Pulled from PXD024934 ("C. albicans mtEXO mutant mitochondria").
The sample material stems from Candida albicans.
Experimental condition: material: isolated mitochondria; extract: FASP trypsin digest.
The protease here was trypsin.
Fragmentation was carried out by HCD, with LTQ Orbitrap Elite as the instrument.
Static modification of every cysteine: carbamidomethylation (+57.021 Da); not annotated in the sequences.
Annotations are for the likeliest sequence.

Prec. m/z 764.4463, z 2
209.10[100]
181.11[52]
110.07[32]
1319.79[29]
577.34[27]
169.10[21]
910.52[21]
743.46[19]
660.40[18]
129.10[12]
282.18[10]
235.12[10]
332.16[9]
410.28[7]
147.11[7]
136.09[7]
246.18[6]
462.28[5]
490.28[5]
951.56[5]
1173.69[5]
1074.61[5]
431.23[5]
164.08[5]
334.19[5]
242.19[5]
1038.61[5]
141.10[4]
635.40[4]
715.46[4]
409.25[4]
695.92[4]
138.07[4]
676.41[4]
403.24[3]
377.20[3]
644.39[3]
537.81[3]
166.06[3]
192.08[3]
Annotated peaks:
209.10	b2
181.11	a2
110.07	Imm-H
1319.79	y12
577.34	y5
169.10	AP internal
910.52	y8
660.40	y12++
129.10	y1-H2O
282.18	PAI internal
235.12	PH internal
332.16	PAY internal
410.28	PAIK internal
147.11	y1
246.18	y2
462.28	a5
490.28	b5
951.56	b9
431.23	VPAY internal
334.19	PHV internal
242.19	IK internal
1038.61	y9
141.10	AP-CO internal
409.25	y3
695.92	y13++
676.41	y6
377.20	b4
644.39	PAIKPH internal
Possible sequences:
- HAPAIKPHVPAYVK (secure)
Formula: C73H114N20O16
Error: +3.8 ppm
Backbone bonds with an ion: 10 of 13
Protein: Uncharacterized protein (CAALFM_C208900WA, A0A1D8PIC2)
Stretches of unproven order: P3-A4, P7-H8, P10-A11